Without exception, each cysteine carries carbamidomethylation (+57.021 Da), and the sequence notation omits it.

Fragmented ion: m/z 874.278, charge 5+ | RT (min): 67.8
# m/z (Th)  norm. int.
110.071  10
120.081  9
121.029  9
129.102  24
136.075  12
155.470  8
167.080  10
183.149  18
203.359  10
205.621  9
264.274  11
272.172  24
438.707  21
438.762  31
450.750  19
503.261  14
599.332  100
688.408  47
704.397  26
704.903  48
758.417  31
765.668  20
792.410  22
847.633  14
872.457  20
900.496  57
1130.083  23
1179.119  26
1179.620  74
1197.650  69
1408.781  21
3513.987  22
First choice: SVNHRYKHFDWLYERLLVKFGSAIPIPSLPDKQVTGR
Chance of being right: 60%
Neutral mass: 4366.354 Da
Identified fragments: 688.408 is y_6; 900.496 is y_8; 450.750 is y_8(2+); 1197.650 is y_11; 599.332 is y_11(2+); 704.397 is y_13(2+); 792.410 is b_12(2+); 1179.119 is b_18(2+); 503.261 is b_8-NH3(2+); 110.071 is imm. H; 120.081 is imm. F; 136.075 is imm. Y

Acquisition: The sample analysed here came from Homo sapiens. Digestion was done with trypsin. Frag. method: HCD.